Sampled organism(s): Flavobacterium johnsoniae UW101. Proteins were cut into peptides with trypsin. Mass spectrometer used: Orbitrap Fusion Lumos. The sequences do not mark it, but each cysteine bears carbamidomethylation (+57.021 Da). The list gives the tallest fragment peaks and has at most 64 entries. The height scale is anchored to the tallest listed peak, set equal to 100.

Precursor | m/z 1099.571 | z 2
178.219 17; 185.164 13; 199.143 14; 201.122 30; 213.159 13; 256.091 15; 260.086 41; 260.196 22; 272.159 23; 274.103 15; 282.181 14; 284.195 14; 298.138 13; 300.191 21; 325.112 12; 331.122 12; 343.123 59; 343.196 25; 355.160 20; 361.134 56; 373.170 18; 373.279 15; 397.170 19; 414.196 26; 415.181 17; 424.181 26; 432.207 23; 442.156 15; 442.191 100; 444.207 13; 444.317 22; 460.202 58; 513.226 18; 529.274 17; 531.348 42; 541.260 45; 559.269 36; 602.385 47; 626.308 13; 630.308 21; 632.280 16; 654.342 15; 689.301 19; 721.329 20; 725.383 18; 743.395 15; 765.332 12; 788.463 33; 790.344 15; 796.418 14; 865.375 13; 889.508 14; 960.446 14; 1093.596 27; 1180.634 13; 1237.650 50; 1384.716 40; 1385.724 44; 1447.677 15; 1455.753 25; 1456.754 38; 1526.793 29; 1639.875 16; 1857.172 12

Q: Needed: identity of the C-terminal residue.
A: Residue: lysine (K).

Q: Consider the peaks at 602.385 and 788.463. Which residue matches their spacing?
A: It works out to 186.078, which fits tryptophan (W) (residue mass 186.079).

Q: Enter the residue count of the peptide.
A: A total of 22 residues.

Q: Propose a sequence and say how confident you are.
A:
1. SGDTVVLAAFGSGFTWASAIIK - 0.99

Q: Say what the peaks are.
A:
185.164 → internal VL-CO
199.143 → internal VV
201.122 → internal TV
213.159 → internal VL
256.091 → internal GDT-H2O
260.086 → b3+
260.196 → y2+
272.159 → internal SAI
274.103 → internal GDT
282.181 → internal TVV-H2O
284.195 → internal VLA
300.191 → internal TVV
343.123 → b4-H2O+
343.196 → internal ASAI
361.134 → b4+
373.170 → internal GDTV
373.279 → y3+
432.207 → a5+
442.191 → b5-H2O+
444.317 → y4+
460.202 → b5+
531.348 → y5+
541.260 → b6-H2O+
559.269 → b6+
602.385 → y6+
654.342 → b7-H2O+
725.383 → b8-H2O+
743.395 → b8+
788.463 → y7+
796.418 → b9-H2O+
889.508 → y8+
1093.596 → y10+
1180.634 → y11+
1237.650 → y12+
1384.716 → y13+
1385.724 → y13+ isotope
1455.753 → y14+
1456.754 → y14+ isotope
1526.793 → y15+
1639.875 → y16+

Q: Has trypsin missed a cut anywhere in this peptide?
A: No missed sites.